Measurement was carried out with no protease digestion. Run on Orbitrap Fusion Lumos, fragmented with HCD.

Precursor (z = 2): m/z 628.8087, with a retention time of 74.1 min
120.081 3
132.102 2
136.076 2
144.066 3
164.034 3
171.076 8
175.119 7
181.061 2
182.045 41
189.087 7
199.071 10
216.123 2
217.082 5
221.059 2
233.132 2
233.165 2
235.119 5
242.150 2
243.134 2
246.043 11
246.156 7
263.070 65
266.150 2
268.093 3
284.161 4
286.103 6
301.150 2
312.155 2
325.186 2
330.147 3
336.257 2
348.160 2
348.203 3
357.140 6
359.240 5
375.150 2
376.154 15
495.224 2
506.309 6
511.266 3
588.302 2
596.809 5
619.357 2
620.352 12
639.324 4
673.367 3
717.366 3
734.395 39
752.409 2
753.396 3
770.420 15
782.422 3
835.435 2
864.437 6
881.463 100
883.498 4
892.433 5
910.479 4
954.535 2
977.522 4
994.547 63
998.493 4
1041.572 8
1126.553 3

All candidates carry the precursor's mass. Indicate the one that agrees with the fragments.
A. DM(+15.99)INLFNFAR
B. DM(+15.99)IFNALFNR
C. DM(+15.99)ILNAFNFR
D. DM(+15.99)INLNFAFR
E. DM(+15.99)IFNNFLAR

Selected: E, DM(+15.99)IFNNFLAR. Tally of matched b and y ions: 6 for A, 7 for B, 5 for C, 5 for D and 10 for E.

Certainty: 0.99
Fragment ions: 881.463: y7 | 263.070: b2 | 994.547: y8 | 734.395: y6 | 376.154: b3 | 620.352: y5 | 199.071: b2-CH4SO | 246.156: y2 | 175.119: y1 | 506.309: y4 | 864.437: y7-NH3 | 596.809: p-CH4SO++ | 359.240: y3 | 977.522: y8-NH3 | 717.366: y6-NH3 | 120.081: F immonium | 312.155: b3-CH4SO | 348.160: a3